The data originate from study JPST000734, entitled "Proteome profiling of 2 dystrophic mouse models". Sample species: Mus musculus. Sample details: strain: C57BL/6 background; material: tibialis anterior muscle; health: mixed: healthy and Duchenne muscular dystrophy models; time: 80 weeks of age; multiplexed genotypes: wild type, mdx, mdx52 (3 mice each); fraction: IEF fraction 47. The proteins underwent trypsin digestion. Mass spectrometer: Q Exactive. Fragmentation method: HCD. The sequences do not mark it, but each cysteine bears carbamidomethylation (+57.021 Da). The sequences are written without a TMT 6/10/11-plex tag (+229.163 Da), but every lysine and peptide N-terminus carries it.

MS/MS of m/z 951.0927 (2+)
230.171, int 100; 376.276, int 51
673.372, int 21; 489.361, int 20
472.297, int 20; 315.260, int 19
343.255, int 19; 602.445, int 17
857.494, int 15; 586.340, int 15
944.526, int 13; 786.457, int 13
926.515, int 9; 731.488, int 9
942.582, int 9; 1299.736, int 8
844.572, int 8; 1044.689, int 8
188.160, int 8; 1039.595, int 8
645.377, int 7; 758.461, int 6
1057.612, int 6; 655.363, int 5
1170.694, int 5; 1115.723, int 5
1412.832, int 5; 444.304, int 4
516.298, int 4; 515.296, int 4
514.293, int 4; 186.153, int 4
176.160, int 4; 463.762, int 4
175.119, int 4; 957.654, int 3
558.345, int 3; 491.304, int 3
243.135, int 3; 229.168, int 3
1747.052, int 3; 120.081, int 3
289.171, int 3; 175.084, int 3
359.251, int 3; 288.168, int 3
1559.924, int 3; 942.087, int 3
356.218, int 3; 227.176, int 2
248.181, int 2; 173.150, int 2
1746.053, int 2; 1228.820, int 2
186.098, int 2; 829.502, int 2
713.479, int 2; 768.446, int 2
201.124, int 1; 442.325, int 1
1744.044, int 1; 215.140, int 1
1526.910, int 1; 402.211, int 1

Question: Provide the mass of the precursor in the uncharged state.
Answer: In daltons, 1900.171, from (m/z − 1.00728) × 2.

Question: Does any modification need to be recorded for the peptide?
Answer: Nope.

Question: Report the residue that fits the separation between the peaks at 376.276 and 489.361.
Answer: Here the gap is 113.085, a match for leucine or isoleucine (L/I) with its residue mass of 113.084.

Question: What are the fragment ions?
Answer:
m/z 230.17: intact tag
m/z 376.28: y1
m/z 673.37: b4
m/z 489.36: y2
m/z 472.30: b2
m/z 315.26: a1
m/z 343.26: b1
m/z 602.45: y3
m/z 857.49: b6
m/z 586.34: b3
m/z 944.53: b7
m/z 786.46: b5
m/z 926.52: b7-H2O
m/z 731.49: y4
m/z 942.58: parent-NH3²⁺
m/z 1299.74: b10
m/z 844.57: y5
m/z 1044.69: y7
m/z 1039.60: b8-H2O
m/z 645.38: a4
m/z 758.46: a5
m/z 1057.61: b8
m/z 655.36: b4-H2O
m/z 1170.69: b9
m/z 1115.72: y8
m/z 1412.83: b11
m/z 444.30: a2
m/z 957.65: y6
m/z 558.35: a3
m/z 243.14: internal-LE
m/z 359.25: y1-NH3
m/z 942.09: parent-H2O²⁺
m/z 356.22: internal-LLE
m/z 227.18: internal-LL
m/z 1228.82: y9
m/z 829.50: a6
m/z 713.48: y4-H2O
m/z 768.45: b5-H2O
m/z 201.12: internal-SL
m/z 215.14: internal-LE-CO

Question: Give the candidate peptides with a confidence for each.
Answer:
  IENSLASLLELLK [99%]

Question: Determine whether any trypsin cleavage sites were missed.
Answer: No site was missed.

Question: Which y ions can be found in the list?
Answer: y1, y2, y3, y4, y5, y6, y7, y8 and y9.

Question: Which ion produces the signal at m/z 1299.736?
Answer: Peak at m/z 1299.736, assigned b10: the first 10 residues (IENSLASLLE), charge 1+.